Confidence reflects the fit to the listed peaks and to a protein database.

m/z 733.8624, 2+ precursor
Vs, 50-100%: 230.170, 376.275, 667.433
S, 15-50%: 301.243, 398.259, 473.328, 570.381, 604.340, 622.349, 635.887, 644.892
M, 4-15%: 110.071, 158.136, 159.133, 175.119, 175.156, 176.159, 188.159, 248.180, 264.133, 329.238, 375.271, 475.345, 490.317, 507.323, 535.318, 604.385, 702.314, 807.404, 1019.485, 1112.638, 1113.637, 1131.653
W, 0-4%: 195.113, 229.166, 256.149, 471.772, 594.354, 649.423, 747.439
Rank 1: (+229.16)-VS(+79.97)HS(+79.97)PPPK(+229.16)
Probability correct: 99%
Modifications: a TMT 6/10/11-plex tag on the N-terminus, phosphorylation on S2, phosphorylation on S4 and a TMT 6/10/11-plex tag on K8
Molecular formula: C54[13C]8H103N13[15N]2O21P2
Calculated mass: 1465.7137 Da
Mass error: -2.4 ppm
Intensity explained: 59%
Protein: Serine/arginine repetitive matrix protein 1 (SRRM1, Q8IYB3)
Position in protein: 635-642
Neutral mass: 1465.710 Da
Matched peaks:
  110.071 H immonium
  195.113 internal PP
  230.170 tag ion
  301.243 a1+
  329.238 b1+
  376.275 y1+
  398.259 b2-H3PO4+
  473.328 y2+
  535.318 b3-H3PO4+
  570.381 y3+
  649.423 y4-H2O+
  667.433 y4+
  702.314 b4-H3PO4+

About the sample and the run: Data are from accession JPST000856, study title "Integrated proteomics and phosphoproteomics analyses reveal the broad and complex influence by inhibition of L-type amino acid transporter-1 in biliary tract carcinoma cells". Species: Homo sapiens. Sample conditions: strain: KKU-213; material: biliary tract cancer cells; extract: IMAC phosphopeptide enrichment. The protein sample was treated with trypsin for digestion. Instrument used: Q Exactive.